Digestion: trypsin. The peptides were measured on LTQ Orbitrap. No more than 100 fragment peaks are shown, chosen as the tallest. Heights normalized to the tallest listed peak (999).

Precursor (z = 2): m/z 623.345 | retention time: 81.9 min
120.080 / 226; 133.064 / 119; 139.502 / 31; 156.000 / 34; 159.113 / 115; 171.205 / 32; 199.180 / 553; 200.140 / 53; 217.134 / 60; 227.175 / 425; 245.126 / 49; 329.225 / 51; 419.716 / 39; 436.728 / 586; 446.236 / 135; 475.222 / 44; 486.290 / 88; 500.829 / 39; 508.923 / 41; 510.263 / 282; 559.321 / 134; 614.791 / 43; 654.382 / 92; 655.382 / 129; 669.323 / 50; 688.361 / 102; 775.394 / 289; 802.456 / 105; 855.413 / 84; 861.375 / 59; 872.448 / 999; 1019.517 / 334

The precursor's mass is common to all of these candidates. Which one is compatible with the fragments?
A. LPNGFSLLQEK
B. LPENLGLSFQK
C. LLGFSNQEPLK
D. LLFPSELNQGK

Candidate D.

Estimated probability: 0.99
Annotated peaks:
120.08: imm F
199.18: a2
227.18: b2
436.73: y8++
446.24: y4
510.26: y9++
559.32: y5
669.32: int. PSELNQ
688.36: y6
775.39: y7
872.45: y8
1019.52: y9